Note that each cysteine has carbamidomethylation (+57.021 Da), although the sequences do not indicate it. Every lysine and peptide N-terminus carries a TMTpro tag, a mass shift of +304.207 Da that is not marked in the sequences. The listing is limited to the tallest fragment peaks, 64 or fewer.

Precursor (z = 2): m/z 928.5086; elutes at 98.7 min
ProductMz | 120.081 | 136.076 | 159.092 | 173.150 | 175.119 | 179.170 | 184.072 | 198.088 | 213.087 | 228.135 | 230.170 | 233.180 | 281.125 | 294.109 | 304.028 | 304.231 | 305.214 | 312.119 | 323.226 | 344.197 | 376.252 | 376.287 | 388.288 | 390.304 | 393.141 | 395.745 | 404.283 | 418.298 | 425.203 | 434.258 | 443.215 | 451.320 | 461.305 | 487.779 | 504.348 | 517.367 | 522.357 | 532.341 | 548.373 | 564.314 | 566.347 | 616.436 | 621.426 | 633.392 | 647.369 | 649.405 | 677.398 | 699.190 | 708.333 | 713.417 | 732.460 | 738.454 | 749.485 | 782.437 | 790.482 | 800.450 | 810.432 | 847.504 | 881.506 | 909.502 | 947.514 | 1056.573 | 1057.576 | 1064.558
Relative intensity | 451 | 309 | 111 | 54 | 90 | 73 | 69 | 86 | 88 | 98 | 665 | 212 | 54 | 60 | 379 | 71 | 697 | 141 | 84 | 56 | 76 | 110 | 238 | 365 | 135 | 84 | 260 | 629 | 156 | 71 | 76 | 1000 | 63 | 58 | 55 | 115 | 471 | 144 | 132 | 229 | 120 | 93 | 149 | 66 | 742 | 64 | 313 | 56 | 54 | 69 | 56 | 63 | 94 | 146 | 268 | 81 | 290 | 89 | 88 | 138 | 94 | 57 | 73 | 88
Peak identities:
m/z 120.08: imm(F)
m/z 136.08: imm(Y)
m/z 305.21: tag ion
m/z 390.30: a(1)
m/z 393.14: int(NDY)
m/z 418.30: b(1)
m/z 451.32: y(1)
m/z 504.35: a(2)
m/z 532.34: b(2)
m/z 566.35: y(2)
m/z 647.37: b(3)
m/z 713.42: y(3)
m/z 782.44: y(4)-H2O
m/z 800.45: y(4)
m/z 810.43: b(4)
m/z 881.51: a(5)
m/z 909.50: b(5)
m/z 947.51: y(5)
m/z 1056.57: b(6)
m/z 1057.58: b(6) isotope
Plausible peptides:
1. LNDYVFSFDK: 99%
Molecular formula: C75[13C]14H132N14[15N]4O24
Monoisotopic mass: 1855.0013 Da
Precursor mass error: +0.7 ppm
Measured neutral mass: 1855.003 Da

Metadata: The specimen is from Rattus norvegicus. Tissue lysed in RIPA buffer with inhibitors; SP3 digestion with trypsin; TMTpro 16-plex labelling; two fractions; nano-LC (UltiMate 3000, NanoMate ESI) on Q Exactive HF, top-15 data-dependent acquisition. Sample details: strain: Wistar (RjHan:WI), male; material: liver; fraction: 1. Proteins were cut into peptides with trypsin. The peptide ions were fragmented by HCD; the mass spectrometer was Q Exactive HF.